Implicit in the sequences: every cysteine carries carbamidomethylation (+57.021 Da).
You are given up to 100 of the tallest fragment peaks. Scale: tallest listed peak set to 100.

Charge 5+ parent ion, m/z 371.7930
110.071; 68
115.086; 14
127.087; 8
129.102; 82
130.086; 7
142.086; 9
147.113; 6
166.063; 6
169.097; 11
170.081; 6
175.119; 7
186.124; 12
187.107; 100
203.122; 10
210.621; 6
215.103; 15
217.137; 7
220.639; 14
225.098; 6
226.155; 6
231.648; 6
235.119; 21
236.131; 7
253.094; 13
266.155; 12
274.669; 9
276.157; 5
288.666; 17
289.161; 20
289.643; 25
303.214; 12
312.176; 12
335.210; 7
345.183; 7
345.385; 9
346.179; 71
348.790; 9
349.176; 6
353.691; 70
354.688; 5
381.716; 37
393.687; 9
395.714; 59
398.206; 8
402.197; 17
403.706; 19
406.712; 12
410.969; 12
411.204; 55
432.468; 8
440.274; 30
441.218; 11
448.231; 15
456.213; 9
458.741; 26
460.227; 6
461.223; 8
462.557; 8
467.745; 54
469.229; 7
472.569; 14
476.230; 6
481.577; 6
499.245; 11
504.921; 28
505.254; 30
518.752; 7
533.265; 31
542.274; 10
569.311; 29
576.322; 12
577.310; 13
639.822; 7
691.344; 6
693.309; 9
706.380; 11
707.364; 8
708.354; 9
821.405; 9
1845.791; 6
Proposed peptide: DVKPHNVMIDHEHRK
Est. probability: 0.99
Not ruled out: none
Monoisotopic mass: 1853.9319 Da
Bonds covered: 13 of 14
Precursor neutral mass: 1853.929 Da
Peak annotations:
- 110.071: imm. H
- 129.102: y(1)-H2O
- 130.086: y(1)-NH3
- 147.113: y(1)
- 187.107: a(2)
- 215.103: b(2)
- 220.639: y(3)²⁺
- 225.098: internal-DH-CO
- 226.155: internal-KP
- 235.119: internal-PH
- 236.131: y(5)³⁺
- 253.094: internal-DH
- 276.157: y(4)-H2O²⁺
- 289.161: b(5)²⁺
- 303.214: y(2)
- 345.183: y(5)-NH3²⁺
- 346.179: b(6)²⁺
- 348.790: y(14)⁵⁺
- 353.691: y(5)²⁺
- 395.714: b(7)²⁺
- 402.197: y(6)-H2O²⁺
- 411.204: y(6)²⁺
- 440.274: y(3)
- 448.231: internal-PHNV
- 458.741: y(7)-H2O²⁺
- 467.745: y(7)²⁺
- 472.569: b(12)³⁺
- 504.921: y(12)³⁺
- 505.254: y(12)³⁺ 13C
- 533.265: y(8)²⁺
- 569.311: y(4)
- 577.310: b(5)
- 639.822: y(10)²⁺
- 691.344: b(6)
- 706.380: y(5)
- 821.405: y(6)

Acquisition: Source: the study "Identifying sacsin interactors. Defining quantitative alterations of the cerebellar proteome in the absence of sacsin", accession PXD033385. The study's record names Homo sapiens and Mus musculus. Sample details: strain: C57BL/6; material: cerebellum; genotype: wild type; extract: whole tissue lysate (8 M urea); method: Orbitrap Exploris 480. Digestion enzyme: trypsin. Fragmented using HCD.